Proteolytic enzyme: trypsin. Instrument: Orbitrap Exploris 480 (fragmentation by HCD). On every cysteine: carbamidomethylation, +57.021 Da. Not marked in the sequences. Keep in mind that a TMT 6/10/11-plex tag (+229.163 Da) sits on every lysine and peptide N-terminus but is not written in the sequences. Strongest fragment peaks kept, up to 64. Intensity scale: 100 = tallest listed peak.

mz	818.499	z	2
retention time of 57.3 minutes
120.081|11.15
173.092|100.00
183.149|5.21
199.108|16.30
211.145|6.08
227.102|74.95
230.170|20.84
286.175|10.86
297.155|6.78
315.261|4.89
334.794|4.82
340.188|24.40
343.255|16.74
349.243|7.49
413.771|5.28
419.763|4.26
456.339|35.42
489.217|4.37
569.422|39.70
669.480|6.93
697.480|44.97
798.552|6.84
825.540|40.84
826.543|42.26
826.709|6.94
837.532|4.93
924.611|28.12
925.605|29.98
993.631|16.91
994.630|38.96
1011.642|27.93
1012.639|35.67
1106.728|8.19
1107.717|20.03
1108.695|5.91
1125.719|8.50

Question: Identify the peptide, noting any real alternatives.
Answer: LLLQQVSLPELPG [0.99]

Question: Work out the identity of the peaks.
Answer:
- 173.092: y2
- 286.175: y3
- 343.255: b1
- 456.339: b2
- 569.422: b3
- 697.480: b4
- 825.540: b5
- 924.611: b6
- 1011.642: b7
- 993.631: b7-H2O
- 315.261: a1
- 183.149: int(LP-CO)
- 199.108: int(PE-CO)
- 211.145: int(LP)
- 227.102: int(PE)
- 340.188: int(LPE)
- 230.170: tag ion
- 826.543: b5 M+1

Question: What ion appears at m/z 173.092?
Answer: What appears at m/z 173.092 is y2, namely the last 2 residues (PG), charge 1+.

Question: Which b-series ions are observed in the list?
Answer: b1, b2, b3, b4, b5, b6 and b7.

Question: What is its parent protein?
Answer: Alpha-2-macroglobulin (A2M, P01023), residues 1298 to 1310.